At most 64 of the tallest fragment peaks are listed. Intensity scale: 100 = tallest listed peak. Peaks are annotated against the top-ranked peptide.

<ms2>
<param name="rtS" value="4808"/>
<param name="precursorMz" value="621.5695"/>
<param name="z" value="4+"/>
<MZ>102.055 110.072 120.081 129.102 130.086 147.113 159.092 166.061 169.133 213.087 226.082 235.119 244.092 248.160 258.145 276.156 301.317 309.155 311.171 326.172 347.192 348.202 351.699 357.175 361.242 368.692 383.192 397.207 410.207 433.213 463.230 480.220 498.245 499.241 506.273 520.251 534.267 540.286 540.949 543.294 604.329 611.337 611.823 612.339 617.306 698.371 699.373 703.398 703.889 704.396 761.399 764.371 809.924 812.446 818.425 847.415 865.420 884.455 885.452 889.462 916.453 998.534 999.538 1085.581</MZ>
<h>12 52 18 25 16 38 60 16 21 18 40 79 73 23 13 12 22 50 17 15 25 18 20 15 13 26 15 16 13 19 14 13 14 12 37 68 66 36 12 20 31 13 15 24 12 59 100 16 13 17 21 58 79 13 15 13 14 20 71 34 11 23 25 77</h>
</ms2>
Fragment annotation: y1 +K 147.113 | y2 +E 276.156 | y3 +A 347.192 | y6 +GTV 604.329 | y7 +V 703.398 | y8 +D 818.425 | y9 +A 889.462 | y11 +PV 1085.581 | y11^2+ 543.294 | y12^2+ +H 611.823 | y14^2+ +LA 703.889 | y15^2+ +D 761.399 | y16^2+ +P 809.924 | y16^3+ 540.286 | b2 +PH 235.119 | b3 +I 348.202 | y1-H2O 129.102 | y1-NH3 130.086 | y2-H2O 258.145 | b8-NH3 847.415 | internal PDL 326.172 | internal PVAD 383.192 | internal PDLA 397.207 | internal PDLAH 534.267 | imm. E 102.055 | imm. H 110.072 | imm. F 120.081 | y14^2+ isotope 704.396
Call: PHINGPFTPDLAHPVADVGTVAEK at M+1
Certainty: 90%
Other possibilities: none
PTMs: none | Matched intensity: 43% | Bond coverage: 14 of 23 | Measured neutral mass: 2482.249 Da (M+1 peak) | Order not fixed by the main ion series: P1-H2, N4-T8, L11-A12, P14-V15, G19-V21

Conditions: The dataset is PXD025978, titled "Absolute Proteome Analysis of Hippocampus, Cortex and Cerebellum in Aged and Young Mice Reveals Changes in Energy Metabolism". The sample was obtained from Mus musculus. Conditions of this sample: strain: C57BL/10J; extract: SDS lysate, MED FASP LysC and trypsin digest. Proteolytic enzyme: trypsin. Spectra from Q Exactive HF, fragmentation method HCD.